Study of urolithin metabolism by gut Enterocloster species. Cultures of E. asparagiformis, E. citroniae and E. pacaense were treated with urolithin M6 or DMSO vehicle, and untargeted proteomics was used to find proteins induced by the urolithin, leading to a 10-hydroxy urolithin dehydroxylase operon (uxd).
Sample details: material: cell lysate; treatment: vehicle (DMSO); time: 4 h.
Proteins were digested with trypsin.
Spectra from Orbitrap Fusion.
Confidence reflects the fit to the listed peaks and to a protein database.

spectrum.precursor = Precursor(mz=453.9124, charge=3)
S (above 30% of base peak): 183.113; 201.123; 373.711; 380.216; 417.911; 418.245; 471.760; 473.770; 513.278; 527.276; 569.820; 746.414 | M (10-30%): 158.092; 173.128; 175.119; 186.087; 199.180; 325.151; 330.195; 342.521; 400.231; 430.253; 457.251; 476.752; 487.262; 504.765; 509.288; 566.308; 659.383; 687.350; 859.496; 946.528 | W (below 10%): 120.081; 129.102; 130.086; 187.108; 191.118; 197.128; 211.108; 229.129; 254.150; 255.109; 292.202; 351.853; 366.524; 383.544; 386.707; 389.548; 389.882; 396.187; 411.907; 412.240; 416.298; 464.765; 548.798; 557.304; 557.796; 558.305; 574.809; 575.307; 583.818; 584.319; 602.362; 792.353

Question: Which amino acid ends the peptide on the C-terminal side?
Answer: R, arginine.

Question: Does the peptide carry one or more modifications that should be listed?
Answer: No.

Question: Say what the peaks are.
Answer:
175.119: y(1)
416.298: y(3)
602.362: y(5)
659.383: y(6)
330.195: y(6)++
746.414: y(7)
373.711: y(7)++
859.496: y(8)
430.253: y(8)++
946.528: y(9)
473.770: y(9)++
509.288: y(10)++
566.308: y(11)++
158.092: y(1)-NH3
464.765: y(9)-H2O++
557.304: y(11)-H2O++
557.796: y(11)-NH3++
211.108: b(2)-H2O
325.151: b(3)-H2O
396.187: b(4)-H2O
201.123: a(2)

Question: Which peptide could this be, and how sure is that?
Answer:
- EVNASLSGGELKR, probability 99%

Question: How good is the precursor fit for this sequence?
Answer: theoretical_mz=453.9124; error=0.0 ppm.

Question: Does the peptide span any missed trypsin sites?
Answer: 1, C-terminal to K12.